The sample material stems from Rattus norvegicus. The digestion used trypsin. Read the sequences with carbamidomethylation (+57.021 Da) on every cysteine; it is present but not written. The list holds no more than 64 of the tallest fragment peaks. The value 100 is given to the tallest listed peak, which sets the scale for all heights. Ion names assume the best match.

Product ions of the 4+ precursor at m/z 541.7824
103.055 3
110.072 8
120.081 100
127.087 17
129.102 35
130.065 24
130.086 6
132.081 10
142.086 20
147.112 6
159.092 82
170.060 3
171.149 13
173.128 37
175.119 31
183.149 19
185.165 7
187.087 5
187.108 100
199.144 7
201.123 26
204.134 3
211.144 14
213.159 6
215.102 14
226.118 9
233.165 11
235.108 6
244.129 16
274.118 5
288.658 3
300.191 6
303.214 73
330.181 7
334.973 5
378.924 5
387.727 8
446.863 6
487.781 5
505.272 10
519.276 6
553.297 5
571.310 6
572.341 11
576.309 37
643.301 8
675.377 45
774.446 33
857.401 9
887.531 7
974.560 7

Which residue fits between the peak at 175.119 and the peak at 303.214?
Gap of 128.095 observed, consistent with residue mass 128.095 for lysine (K).

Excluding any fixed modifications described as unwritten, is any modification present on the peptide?
No, none to report.

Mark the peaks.
| m/z | ion |
|---|---|
| 175.12 | y1+ +R |
| 303.21 | y2+ +K |
| 505.27 | y4+ +SD |
| 576.31 | y5+ +A |
| 288.66 | y5++ |
| 675.38 | y6+ +V |
| 774.45 | y7+ +V |
| 387.73 | y7++ |
| 887.53 | y8+ +I |
| 974.56 | y9+ +S |
| 487.78 | y9++ |
| 215.10 | b2+ +DV |
| 571.31 | b5+ +DKL |
| 857.40 | b8+ +NGD |
| 553.30 | b5-H2O+ |
| 187.11 | a2+ |
| 171.15 | internal VV-CO |
| 173.13 | internal SI-CO |
| 185.17 | internal IV-CO |
| 199.14 | internal VV |
| 201.12 | internal SI |
| 213.16 | internal IV |
| 235.11 | internal FS |
| 244.13 | internal DK |
| 300.19 | internal SIV |
| 120.08 | immonium F |
| 159.09 | immonium W |

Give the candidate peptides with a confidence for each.
1. DVDKLNGDWFSIVVASDKR | secure, 99%

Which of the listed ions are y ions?
y1, y2, y4, y5, y6, y7, y8 and y9.

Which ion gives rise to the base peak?
The ion immonium F gives the peak at m/z 120.081; it corresponds to the immonium ion of phenylalanine.